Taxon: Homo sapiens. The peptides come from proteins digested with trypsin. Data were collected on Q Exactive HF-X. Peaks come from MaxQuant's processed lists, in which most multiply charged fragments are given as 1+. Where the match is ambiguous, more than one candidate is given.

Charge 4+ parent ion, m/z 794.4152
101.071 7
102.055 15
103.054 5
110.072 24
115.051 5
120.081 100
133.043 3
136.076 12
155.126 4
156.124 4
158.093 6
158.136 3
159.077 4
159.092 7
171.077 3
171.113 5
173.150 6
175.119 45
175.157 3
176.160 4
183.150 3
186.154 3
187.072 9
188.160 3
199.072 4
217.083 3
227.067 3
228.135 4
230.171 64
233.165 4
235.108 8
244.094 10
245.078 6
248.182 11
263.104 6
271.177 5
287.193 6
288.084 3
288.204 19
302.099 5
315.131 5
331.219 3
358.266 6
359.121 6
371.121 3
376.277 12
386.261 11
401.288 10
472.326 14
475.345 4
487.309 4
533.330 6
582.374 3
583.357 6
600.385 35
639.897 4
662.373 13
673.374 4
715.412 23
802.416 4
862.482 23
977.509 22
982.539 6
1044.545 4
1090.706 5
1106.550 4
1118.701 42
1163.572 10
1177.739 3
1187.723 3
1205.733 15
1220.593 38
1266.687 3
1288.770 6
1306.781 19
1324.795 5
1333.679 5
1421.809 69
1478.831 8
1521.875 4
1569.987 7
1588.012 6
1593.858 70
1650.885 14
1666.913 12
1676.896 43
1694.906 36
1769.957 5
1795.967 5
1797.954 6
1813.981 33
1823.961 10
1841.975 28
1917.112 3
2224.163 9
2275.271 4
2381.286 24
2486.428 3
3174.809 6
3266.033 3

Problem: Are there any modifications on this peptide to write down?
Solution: Yes, it is modified: a TMT 6/10/11-plex tag on the N-terminus, a TMT 6/10/11-plex tag on K6 and deamidation on N9.

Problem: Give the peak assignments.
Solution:
* 120.081 = imm F
* 1593.858 = b11
* 1421.809 = b9
* 230.171 = whole tag
* 175.119 = y1
* 1676.896 = b12-H2O
* 1118.701 = b6
* 1220.593 = y11
* 1694.906 = b12
* 600.385 = y5
* 1813.981 = a13
* 1841.975 = b13
* 862.482 = y7
* 715.412 = y6
* 977.509 = y8
* 288.204 = y2
* 1306.781 = b8
* 1205.733 = b7
* 102.055 = imm E
* 472.326 = y4
* 662.373 = b4
* 1666.913 = a12
* 386.261 = b2
* 244.094 = int DQ
* 401.288 = y3
* 1823.961 = b13-H2O
* 1163.572 = y10
* 187.072 = int GE
* 235.108 = int DF-CO
* 1478.831 = b10
* 101.071 = imm Q
* 583.357 = y5-NH3
* 533.330 = b3
* 263.104 = int DF
* 1288.770 = b8-H2O
* 359.121 = int GGED
* 287.193 = b1
* 158.093 = y1-NH3
* 245.078 = int ED
* 358.266 = a2
* 302.099 = int GED
* 1333.679 = y12
* 115.051 = int GG
* 271.177 = y2-NH3
* 315.131 = int DQA
* 171.113 = int LG
* 1090.706 = a6
* 159.077 = int GE-CO
* 1106.550 = y9
* 228.135 = int LGG
* 199.072 = int TN[+0.9840]-H2O
* 288.084 = int N[+0.9840]GD
* 1177.739 = a7
* 1187.723 = b7-H2O
* 227.067 = int ED-H2O
* 217.083 = int TN[+0.9840]

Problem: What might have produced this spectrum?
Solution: [+229.1629]-GVFEVK[+229.1629]STN[+0.9840]GDTFLGGEDFDQALLR
ID confidence: 98%